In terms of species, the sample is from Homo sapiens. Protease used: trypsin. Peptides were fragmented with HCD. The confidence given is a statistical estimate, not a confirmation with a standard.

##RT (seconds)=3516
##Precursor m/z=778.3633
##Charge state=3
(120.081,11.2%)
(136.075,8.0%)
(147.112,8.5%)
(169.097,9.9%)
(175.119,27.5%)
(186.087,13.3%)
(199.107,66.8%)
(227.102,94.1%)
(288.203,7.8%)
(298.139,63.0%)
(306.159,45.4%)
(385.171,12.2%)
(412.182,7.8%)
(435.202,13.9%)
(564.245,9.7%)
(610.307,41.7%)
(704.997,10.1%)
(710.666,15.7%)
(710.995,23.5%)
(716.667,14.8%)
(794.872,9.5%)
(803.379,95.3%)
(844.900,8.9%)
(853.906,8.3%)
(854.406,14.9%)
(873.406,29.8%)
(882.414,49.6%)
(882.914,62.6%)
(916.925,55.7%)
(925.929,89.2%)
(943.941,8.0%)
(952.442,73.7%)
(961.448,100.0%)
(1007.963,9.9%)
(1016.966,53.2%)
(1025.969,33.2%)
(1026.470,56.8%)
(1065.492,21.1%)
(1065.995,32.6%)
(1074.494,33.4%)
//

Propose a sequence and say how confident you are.
[+43.0058]-AAPEASGTPSSDAVSRLEEEMR
Confidence: firm, 99%

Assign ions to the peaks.
169.097 → int AP
175.119 → y1+
186.087 → b2+
199.107 → int TP
227.102 → int PE
298.139 → int APE
306.159 → y2+
385.171 → int PEAS
412.182 → b4+
435.202 → y3+
564.245 → y4+
610.307 → y10++
716.667 → y20+++
794.872 → y14-NH3++
803.379 → y14++
844.900 → y15-H2O++
853.906 → y15++
854.406 → y15++ M+1
873.406 → y16-H2O++
882.414 → y16++
882.914 → y16++ M+1
916.925 → y17-H2O++
925.929 → y17++
952.442 → y18-H2O++
961.448 → y18++
1016.966 → y19-H2O++
1025.969 → y19++
1026.470 → y19++ M+1
1065.492 → y20-H2O++
1065.995 → y20-H2O++ M+1
1074.494 → y20++